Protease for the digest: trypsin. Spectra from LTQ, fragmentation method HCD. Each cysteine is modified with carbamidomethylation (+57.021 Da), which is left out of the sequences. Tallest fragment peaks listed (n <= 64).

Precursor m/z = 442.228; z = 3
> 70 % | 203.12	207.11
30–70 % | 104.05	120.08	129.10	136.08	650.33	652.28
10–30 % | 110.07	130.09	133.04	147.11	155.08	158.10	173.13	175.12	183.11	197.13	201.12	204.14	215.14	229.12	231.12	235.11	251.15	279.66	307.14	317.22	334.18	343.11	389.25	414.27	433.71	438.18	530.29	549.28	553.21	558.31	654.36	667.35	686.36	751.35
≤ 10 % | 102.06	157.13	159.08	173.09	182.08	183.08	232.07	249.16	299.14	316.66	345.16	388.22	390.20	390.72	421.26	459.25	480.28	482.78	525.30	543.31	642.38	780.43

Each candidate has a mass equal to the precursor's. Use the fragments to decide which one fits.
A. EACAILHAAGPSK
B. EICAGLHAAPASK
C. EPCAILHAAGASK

Candidate A, EACAILHAAGPSK.

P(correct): 0.99
Interpreted peaks: 102.06 a1 | 110.07 Imm-H | 129.10 y1-H2O | 130.09 y1-NH3 | 133.04 Imm-C(cam) | 147.11 y1 | 173.09 a2 | 183.08 b2-H2O | 334.18 y7++ | 343.11 b3-H2O | 345.16 int. CAI | 388.22 y4 | 390.72 y8++ | 433.71 b8++ | 459.25 y5 | 482.78 y10++ | 530.29 y6 | 650.33 y7-NH3 | 667.35 y7 | 780.43 y8